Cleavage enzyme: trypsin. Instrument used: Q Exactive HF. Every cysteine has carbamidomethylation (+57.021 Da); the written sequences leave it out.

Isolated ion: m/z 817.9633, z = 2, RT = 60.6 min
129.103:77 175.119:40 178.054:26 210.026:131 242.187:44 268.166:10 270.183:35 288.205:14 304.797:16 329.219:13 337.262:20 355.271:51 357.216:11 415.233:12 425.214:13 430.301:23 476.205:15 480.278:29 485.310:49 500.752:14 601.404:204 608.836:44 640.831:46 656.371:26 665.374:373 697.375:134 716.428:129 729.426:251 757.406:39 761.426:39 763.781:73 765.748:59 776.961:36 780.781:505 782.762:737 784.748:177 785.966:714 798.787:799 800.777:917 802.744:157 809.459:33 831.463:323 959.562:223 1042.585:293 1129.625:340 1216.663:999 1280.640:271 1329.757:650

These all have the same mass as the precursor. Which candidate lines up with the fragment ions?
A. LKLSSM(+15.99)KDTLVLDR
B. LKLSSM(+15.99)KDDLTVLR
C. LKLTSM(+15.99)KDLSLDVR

Answer: B
Ion types: b and y; matched: 11 for A, 13 for B and 7 for C.

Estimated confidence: high
Annotated peaks: y1 at 175.119; b2 at 242.187; y2 at 288.205; b3-H2O at 337.262; b3 at 355.271; y8²⁺ at 480.278; y5 at 601.404; y11-CH4SO²⁺ at 608.836; y11²⁺ at 640.831; y12-CH4SO²⁺ at 665.374; y12²⁺ at 697.375; y6 at 716.428; y13-CH4SO²⁺ at 729.426; y13²⁺ at 761.426; parent-CH4SO²⁺ at 785.966; parent-NH3²⁺ at 809.459; y7 at 831.463; y8 at 959.562; y9-CH4SO at 1042.585; y10-CH4SO at 1129.625; y11-CH4SO at 1216.663; y11 at 1280.640